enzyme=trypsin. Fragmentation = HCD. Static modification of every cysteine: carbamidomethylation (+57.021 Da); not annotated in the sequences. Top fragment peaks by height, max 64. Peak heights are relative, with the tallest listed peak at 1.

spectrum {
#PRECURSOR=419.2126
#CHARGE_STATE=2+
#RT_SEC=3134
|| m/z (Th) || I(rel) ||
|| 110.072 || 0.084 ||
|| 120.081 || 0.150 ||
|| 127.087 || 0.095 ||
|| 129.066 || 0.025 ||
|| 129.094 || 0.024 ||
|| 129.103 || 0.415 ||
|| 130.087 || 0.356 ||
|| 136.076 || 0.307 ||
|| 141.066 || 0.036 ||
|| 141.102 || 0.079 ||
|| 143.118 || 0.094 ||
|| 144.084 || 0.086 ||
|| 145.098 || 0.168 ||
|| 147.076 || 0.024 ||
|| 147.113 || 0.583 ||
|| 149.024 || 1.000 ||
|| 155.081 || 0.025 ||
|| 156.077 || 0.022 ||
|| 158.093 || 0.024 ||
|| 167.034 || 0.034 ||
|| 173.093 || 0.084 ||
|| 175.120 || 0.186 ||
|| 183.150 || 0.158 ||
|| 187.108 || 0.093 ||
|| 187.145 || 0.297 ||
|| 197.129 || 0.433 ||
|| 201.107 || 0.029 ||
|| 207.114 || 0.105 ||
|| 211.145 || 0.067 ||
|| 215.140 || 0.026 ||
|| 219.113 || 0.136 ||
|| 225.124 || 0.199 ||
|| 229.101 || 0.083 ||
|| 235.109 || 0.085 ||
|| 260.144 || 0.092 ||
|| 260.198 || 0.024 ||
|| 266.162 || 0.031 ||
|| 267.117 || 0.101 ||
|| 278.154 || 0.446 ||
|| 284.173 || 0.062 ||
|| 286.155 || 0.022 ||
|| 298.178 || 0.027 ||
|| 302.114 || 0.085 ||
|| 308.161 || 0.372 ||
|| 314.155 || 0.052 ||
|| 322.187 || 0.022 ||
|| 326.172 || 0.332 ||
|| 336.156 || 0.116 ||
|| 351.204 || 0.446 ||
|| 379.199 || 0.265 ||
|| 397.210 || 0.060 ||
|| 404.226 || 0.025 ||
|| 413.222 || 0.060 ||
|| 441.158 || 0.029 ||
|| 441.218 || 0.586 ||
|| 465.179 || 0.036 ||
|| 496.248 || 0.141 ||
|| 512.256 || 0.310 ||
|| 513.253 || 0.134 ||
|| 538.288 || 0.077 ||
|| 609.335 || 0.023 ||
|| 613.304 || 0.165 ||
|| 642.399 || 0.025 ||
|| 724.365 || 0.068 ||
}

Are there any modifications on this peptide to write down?
Yes. Mods: cyclisation to pyroglutamate on the N-terminus.

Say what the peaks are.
{"y1 +K": 147.113, "y2 +M": 278.154, "y3 +Y": 441.218, "y4 +A": 512.256, "y5 +T": 613.304, "b2 +[-17.0265]-QL": 225.124, "b3 +T": 326.172, "b4 +A": 397.210, "y1-H2O": 129.103, "y1-NH3": 130.087, "y2-H2O": 260.144, "b2-H2O": 207.114, "b3-H2O": 308.161, "b4-H2O": 379.199, "a2": 197.129, "a3": 298.178, "int(TA-CO)": 145.098, "int(TA-H2O)": 155.081, "int(TA)": 173.093, "int(LT-CO)": 187.145, "int(LT)": 215.140, "int(AY)": 235.109, "int(TAY)": 336.156, "imm Y": 136.076}

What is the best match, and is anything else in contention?
- [-17.0265]-QLTAYMK | 99%

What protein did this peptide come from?
Cytoplasmic dynein 1 heavy chain 1 (DYNC1H1, Q14204), residues 657 to 663.

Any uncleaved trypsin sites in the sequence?
No.

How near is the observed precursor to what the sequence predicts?
The expected m/z is 419.2124, making the error +0.5 ppm.